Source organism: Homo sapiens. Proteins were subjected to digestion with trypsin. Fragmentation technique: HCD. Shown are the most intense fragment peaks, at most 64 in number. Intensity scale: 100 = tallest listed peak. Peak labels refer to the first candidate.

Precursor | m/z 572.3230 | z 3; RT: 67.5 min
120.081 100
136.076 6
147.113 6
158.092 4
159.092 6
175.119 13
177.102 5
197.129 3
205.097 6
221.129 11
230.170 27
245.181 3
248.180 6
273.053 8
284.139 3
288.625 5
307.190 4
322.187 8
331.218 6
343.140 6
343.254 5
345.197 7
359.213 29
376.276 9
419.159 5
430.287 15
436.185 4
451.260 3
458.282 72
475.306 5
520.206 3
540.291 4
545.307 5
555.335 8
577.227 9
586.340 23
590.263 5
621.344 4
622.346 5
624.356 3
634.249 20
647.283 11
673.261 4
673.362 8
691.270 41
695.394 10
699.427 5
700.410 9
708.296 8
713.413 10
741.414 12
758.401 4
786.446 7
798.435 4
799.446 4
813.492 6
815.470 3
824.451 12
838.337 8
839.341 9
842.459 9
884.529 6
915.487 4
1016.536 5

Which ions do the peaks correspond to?
158.09 y1-NH3 | 175.12 y1 | 230.17 whole tag | 345.20 b1 | 430.29 a2 | 458.28 b2 | 545.31 y4 | 586.34 b3 | 673.36 y5 | 699.43 b4 | 786.45 y6 | 915.49 y7 | 1016.54 y8

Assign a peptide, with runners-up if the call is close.
(+229.16)-DLQITEIQEQLR
Probability correct: 0.99
Close rivals: none